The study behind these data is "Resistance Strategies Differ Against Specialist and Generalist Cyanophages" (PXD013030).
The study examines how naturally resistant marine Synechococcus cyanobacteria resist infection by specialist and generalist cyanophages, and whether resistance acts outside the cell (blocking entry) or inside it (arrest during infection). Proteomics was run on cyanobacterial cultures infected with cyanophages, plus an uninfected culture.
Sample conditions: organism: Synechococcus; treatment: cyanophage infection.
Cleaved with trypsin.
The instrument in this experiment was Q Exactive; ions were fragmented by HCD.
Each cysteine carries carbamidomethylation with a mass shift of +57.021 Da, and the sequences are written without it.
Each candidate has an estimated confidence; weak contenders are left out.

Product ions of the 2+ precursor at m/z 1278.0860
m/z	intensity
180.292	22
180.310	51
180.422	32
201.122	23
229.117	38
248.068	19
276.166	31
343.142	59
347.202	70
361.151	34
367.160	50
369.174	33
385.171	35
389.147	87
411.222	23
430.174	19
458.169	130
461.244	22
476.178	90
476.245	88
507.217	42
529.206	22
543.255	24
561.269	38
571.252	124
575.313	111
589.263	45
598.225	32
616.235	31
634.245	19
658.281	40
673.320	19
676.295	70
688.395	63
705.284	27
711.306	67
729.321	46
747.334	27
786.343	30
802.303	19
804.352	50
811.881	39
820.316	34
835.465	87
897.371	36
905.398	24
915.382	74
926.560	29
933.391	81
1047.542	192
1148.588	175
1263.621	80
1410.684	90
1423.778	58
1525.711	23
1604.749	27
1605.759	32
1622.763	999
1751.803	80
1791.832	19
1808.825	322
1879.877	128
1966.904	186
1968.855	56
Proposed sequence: DICSLSAGEPDFDTPDFIVEATR (confidence 99%)
Mods: only the fixed ones | Elemental formula: C110H167N27O41S | Matched intensity: 82% | Bonds covered: 19 of 22 | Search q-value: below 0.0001
Matched peaks: 276.166 = y2 +TR, 347.202 = y3 +A, 476.245 = y4 +E, 575.313 = y5 +V, 688.395 = y6 +I, 835.465 = y7 +F, 1047.542 = y9 +PD, 1148.588 = y10 +T, 1263.621 = y11 +D, 1410.684 = y12 +F, 1525.711 = y13 +D, 1622.763 = y14 +P, 811.881 = y14(2+), 1751.803 = y15 +E, 1808.825 = y16 +G, 1879.877 = y17 +A, 1966.904 = y18 +S, 229.117 = b2 +DI, 389.147 = b3 +C, 476.178 = b4 +S, 589.263 = b5 +L, 676.295 = b6 +S, 747.334 = b7 +A, 804.352 = b8 +G, 933.391 = b9 +E, 1604.749 = y14-H2O, 458.169 = b4-H2O, 571.252 = b5-H2O, 658.281 = b6-H2O, 729.321 = b7-H2O, 786.343 = b8-H2O, 915.382 = b9-H2O, 201.122 = a2, 361.151 = a3, 561.269 = a5, 905.398 = a9, 248.068 = internal CS, 1605.759 = y14-H2O iso1